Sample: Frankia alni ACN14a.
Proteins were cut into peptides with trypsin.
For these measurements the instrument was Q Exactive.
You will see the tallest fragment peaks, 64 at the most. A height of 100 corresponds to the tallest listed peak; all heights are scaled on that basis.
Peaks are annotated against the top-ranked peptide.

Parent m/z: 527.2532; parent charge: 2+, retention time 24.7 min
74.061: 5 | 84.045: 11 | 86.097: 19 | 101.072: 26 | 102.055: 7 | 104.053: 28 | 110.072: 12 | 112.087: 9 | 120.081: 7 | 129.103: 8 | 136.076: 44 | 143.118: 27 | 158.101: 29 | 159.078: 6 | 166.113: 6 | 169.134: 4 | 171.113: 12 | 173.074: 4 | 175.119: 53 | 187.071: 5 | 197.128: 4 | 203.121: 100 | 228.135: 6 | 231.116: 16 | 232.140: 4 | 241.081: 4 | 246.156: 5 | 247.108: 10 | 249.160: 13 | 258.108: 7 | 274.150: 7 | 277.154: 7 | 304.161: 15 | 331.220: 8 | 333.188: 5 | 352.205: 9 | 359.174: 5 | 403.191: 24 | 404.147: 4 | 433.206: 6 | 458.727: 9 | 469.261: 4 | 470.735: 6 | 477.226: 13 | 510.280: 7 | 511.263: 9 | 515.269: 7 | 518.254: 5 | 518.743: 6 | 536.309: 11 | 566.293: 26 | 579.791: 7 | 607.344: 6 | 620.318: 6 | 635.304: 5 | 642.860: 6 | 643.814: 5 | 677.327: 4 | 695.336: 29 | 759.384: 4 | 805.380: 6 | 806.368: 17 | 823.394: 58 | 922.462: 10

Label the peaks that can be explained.
y1 +R	175.12
y2 +E	304.16
y4 +YV	566.29
y5 +E	695.34
y6 +Q	823.39
y7 +V	922.46
b2 +MV	231.12
b3 +Q	359.17
y5-H2O	677.33
y6-H2O	805.38
y6-NH3	806.37
a2	203.12
parent-H2O++	518.25
parent-NH3++	518.74
internal VQ	228.14
internal QE	258.11
immonium E-H2O	84.05
immonium Q	101.07
immonium E	102.06
immonium M	104.05
immonium R-NH3	112.09
immonium Y	136.08

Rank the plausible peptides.
MVQEYVER
Confidence in the match: 99%
Other candidates: none

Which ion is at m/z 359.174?
Ion: b3. m/z: 359.174. Corresponds to the first 3 residues (MVQ), charge 1+.

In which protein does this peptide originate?
glycogen phosphorylase (glgP, Q0RDG0), residues 700 to 707.

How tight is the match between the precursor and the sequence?
m/z (calc) = 527.2553; error = -4.0 ppm.

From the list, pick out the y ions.
y1, y2, y4, y5, y6 and y7.